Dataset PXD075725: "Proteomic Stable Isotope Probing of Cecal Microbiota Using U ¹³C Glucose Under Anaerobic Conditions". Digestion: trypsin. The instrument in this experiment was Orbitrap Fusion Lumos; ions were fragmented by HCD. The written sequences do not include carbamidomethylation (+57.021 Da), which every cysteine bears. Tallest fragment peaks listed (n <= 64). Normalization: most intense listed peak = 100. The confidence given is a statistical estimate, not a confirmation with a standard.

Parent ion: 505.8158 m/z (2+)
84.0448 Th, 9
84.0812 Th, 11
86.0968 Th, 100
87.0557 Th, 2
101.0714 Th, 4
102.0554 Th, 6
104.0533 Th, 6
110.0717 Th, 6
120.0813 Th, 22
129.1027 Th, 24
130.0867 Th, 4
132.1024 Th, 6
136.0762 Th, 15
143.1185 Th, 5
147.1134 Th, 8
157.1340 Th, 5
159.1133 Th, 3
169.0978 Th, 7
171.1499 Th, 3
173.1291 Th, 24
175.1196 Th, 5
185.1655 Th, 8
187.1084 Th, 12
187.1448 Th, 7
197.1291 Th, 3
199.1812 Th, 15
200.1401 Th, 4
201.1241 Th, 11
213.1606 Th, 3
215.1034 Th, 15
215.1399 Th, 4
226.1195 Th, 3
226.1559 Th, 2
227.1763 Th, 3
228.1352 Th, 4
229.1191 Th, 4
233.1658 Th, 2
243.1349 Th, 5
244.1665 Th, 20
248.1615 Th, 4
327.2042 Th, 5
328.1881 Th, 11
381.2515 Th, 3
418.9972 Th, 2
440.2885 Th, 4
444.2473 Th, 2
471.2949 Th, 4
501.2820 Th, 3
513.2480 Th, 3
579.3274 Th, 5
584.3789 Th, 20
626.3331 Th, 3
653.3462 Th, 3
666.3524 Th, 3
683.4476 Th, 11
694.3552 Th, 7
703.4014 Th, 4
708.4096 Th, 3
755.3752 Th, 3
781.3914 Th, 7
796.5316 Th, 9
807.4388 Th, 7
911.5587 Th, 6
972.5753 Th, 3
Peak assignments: 147.1134 [y1 +K] | 244.1665 [y2 +P] | 471.2949 [y4 +NI] | 584.3789 [y5 +I] | 683.4476 [y6 +V] | 796.5316 [y7 +L] | 911.5587 [y8 +D] | 215.1034 [b2 +VD] | 328.1881 [b3 +L] | 129.1027 [y1-H2O] | 130.0867 [y1-NH3] | 226.1559 [y2-H2O] | 187.1084 [a2] | 185.1655 [internal LV-CO] | 200.1401 [internal IN-CO] | 201.1241 [internal DL-CO] | 213.1606 [internal LV] | 228.1352 [internal IN] | 229.1191 [internal DL] | 327.2042 [internal VIN] | 440.2885 [internal LVIN] | 84.0812 [immonium K-NH3] | 86.0968 [immonium L/I] | 87.0557 [immonium N]
Rank 1: VDLVINIPK
Match confidence: high
Molecular formula: C47H83N11O13 | Theoretical neutral mass: 1009.6172 Da